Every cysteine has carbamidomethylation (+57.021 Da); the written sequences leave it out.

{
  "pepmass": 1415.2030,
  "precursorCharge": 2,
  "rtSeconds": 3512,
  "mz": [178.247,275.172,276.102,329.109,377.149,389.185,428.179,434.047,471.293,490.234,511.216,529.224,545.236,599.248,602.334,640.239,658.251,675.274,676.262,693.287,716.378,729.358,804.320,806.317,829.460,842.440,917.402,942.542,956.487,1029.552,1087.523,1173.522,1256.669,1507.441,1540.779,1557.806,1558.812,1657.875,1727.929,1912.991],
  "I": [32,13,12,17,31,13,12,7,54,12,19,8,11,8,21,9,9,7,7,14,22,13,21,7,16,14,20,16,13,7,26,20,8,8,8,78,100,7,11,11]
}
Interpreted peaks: 275.172 is y3, 471.293 is y5, 602.334 is y6, 716.378 is y7, 829.460 is y8, 942.542 is y9, 1256.669 is y12, 1557.806 is y15, 1727.929 is y17, 1912.991 is y19, 329.109 is b3, 428.179 is b4, 529.224 is b5, 676.262 is b6, 804.320 is b7, 917.402 is b8, 1173.522 is b11, 1540.779 is y15-NH3, 511.216 is b5-H2O, 658.251 is b6-H2O, 276.102 is int M[Oxidation]Q, 377.149 is int TM[Oxidation]Q, 389.185 is int M[Oxidation]QI, 490.234 is int TM[Oxidation]QI, 545.236 is int PGFNE, 1558.812 is y15 13C
Best candidate: [Acetyl]-NDGVTM[Oxidation]QIGQAVPGFNEALLNMPVGAK
Posterior probability: 90%
Theoretical neutral mass: 2828.3837 Da
Matched intensity: 77%
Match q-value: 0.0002
Precursor neutral mass: 2828.391 Da
Stretches of unproven order: N1-G3, G9-Q10, P13-F15, N16-A18, P23-V24, G25-K27

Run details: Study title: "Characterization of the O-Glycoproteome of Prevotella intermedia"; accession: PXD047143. Taxon: Prevotella intermedia ATCC 25611 = DSM 20706. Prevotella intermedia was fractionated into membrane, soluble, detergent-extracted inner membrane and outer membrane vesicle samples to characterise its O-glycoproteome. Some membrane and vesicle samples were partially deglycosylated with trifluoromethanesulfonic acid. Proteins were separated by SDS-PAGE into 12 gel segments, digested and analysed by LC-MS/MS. Recorded for this sample: strain: ATCC 25611. Digestion of the proteins employed trypsin. Instrument = Orbitrap Fusion Lumos.